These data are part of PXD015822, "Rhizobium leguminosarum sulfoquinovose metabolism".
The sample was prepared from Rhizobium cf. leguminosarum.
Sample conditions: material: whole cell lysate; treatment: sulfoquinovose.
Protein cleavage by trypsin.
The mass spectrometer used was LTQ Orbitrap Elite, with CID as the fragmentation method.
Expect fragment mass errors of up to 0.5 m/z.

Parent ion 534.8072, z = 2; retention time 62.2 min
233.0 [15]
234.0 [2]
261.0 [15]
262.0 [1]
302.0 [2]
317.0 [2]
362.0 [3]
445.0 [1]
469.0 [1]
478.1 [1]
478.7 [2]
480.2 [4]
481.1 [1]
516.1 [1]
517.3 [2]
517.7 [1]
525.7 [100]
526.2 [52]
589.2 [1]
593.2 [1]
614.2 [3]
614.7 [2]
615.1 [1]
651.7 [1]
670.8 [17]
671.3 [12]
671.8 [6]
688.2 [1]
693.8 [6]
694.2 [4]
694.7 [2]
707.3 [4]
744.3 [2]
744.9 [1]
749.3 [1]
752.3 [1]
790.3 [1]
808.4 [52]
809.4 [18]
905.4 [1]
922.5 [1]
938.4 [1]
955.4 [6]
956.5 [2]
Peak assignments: 480.2 = y4 | 707.3 = y6 +NI | 808.4 = y7 +T | 955.4 = y8 +F | 261.0 = b2 +IF | 362.0 = b3 +T | 809.4 = b7 | 233.0 = a2 | 525.7 = p-H2O^2 | 481.1 = y4 M+1 | 956.5 = y8 M+1
Ranked matches:
1. IFTNIYGLK - confident, 99%
Mods: none
Chemical formula: C52H81N11O13
Precursor error: -1.6 ppm
Matched intensity: 62%
Bond coverage: 5 of 8
Stretches of unproven order: N4-I5, Y6-G7, L8-K9